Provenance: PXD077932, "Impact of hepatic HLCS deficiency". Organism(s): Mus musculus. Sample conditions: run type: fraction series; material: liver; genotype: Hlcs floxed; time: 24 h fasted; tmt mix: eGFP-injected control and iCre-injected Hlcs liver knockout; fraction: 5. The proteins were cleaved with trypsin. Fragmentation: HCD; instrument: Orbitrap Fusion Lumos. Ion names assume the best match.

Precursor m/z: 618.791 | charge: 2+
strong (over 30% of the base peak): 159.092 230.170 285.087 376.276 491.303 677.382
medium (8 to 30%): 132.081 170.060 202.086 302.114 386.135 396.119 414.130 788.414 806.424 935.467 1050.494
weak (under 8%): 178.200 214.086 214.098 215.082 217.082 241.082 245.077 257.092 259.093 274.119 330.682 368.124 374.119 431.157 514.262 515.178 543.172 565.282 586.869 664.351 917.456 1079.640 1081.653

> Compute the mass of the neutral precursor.
1235.567 Da, where the mass equals 2 times (m/z − 1.00728).

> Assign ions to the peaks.
y(1)	376.276
Imm-W	159.092
y(2)	491.303
y(3)	677.382
cleaved tag	230.170
y(6)	1050.494
y(4)	806.424
b(2)	302.114
y(5)	935.467
y(4)-H2O	788.414
b(3)	431.157
internal DE	245.077
y(5)-H2O	917.456
internal DE-CO	217.082
internal EE-H2O	241.082
a(2)	274.119
internal DEE	374.119
internal EE	259.093

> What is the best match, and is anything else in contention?
#1 WDEEWDK[TMT6plex] | 0.99